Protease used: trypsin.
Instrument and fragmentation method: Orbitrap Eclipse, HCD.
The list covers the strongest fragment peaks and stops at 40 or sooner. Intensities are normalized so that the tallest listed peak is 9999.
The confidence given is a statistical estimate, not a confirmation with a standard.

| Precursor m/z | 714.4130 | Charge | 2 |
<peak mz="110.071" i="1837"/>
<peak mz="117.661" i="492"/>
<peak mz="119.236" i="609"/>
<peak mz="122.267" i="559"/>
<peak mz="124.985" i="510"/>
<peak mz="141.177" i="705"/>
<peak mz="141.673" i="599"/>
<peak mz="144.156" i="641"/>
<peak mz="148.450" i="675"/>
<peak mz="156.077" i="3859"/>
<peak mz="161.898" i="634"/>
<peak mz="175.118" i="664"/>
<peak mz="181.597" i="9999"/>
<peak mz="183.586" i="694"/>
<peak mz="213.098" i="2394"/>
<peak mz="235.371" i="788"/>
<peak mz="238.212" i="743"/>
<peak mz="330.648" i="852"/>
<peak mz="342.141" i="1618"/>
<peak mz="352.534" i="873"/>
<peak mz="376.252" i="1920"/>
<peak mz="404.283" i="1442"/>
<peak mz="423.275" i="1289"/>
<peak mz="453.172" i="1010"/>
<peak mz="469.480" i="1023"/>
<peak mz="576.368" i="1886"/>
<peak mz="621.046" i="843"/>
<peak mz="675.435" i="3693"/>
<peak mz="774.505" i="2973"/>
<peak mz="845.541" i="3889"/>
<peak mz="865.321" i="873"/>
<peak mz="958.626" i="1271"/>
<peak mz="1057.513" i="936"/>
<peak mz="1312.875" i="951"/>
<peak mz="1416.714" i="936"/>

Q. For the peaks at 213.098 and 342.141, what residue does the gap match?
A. The distance between the peaks is 129.043, which fits the residue mass of glutamate (E), 129.043.

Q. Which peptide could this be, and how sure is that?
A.
#1 [TMTpro]-VTAVVALQEGH: 99%

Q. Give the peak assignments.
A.
845.541 b6
156.077 y1
675.435 b4
774.505 b5
213.098 y2
576.368 b3
110.071 immonium H
342.141 y3
404.283 b1
958.626 b7
453.172 y4-NH3

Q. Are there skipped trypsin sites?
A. There are none.

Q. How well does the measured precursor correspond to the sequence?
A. Computed m/z 714.4125, giving +0.7 ppm error.

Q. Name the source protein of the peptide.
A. Malonate--CoA ligase ACSF3, mitochondrial (Acsf3, Q3URE1), residues 514 to 524.

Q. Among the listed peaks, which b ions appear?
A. b1, b3, b4, b5, b6 and b7.